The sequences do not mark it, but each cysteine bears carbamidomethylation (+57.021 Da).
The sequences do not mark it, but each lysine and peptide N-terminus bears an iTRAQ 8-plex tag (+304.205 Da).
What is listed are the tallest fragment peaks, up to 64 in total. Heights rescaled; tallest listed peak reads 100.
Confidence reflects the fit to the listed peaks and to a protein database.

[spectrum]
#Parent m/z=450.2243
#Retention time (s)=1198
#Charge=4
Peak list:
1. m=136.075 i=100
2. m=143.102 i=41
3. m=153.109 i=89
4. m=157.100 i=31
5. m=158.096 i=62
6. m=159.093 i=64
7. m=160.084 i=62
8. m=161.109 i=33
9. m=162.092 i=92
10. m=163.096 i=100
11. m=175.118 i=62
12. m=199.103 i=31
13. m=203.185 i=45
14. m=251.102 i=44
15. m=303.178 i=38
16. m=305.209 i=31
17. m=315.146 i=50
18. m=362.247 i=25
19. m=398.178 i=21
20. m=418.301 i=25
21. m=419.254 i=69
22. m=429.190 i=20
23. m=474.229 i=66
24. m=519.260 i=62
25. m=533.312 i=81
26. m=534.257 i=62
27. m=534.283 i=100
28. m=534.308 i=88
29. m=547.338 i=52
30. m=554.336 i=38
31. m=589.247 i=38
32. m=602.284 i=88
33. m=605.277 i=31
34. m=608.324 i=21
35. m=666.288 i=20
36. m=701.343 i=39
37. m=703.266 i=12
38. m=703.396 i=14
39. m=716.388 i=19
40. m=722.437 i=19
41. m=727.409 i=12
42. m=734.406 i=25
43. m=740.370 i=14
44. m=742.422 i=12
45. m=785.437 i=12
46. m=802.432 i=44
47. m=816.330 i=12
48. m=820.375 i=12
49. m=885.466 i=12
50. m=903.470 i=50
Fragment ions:
175.118  y1
303.178  y3
419.254  b1
519.260  y5
534.283  b2
666.288  y6
716.388  b4-H2O
734.406  b4
Top candidate: NDLSPTTVM[Oxidation]SEGAR
Confidence: 99%
Modified residues: oxidation on M9
Elemental formula: C66[13C]7H124N21[15N]O28S
Monoisotopic mass: 1796.8881 Da
Explained intensity: 18%
Bonds covered: 7 of 13
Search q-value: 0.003
Source protein: NAD(P)-binding domain-containing protein (BLVRB, A0ABI8AMX9)
Position in protein: 101-114
Taxon: Felis catus
Measured neutral mass: 1796.868 Da

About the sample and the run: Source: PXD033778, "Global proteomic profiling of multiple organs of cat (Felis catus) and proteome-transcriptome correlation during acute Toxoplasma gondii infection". The sample under study is from Felis catus. Recorded for this sample: time: 7 days post-infection. Proteolysis: trypsin. Mass spectrometer: TripleTOF 5600.